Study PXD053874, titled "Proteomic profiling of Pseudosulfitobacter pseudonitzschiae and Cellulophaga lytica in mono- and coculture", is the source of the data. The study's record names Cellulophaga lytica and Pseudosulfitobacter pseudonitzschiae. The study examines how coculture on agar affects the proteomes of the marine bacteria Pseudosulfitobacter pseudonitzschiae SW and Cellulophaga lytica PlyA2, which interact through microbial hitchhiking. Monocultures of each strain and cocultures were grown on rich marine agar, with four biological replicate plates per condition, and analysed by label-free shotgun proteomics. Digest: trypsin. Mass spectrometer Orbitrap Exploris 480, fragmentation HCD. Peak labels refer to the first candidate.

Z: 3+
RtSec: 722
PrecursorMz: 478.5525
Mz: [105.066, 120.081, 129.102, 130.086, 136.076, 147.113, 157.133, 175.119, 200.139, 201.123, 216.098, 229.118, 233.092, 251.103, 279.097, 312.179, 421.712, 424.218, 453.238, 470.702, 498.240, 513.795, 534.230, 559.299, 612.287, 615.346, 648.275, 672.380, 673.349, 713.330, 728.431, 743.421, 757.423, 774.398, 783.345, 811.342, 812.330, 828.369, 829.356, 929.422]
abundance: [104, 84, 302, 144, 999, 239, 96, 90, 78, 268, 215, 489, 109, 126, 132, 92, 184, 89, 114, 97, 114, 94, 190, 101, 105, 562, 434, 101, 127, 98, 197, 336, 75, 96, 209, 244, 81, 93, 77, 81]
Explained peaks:
imm(Y): 136.076
y_1: 175.119
a_2: 251.103
b_2: 279.097
y_2: 312.179
y_4: 498.240
y_5: 612.287
y_6: 713.330
Rank 1: YDLNTNTNGEHR (prob. 99%)
PTMs: none | Chemical formula: C58H88N20O23 | Monoisotopic mass: 1432.6331 Da | Matched intensity: 24% | Bond coverage: 6 of 11 | From protein: Na(+)-translocating NADH-quinone reductase subunit A (nqrA, F0RB65) | Residues: 363-374 | Taxon: Cellulophaga lytica | Measured neutral mass: 1432.636 Da | Residues whose order the peaks leave open: Y1-D2, L3-N6, G9-E10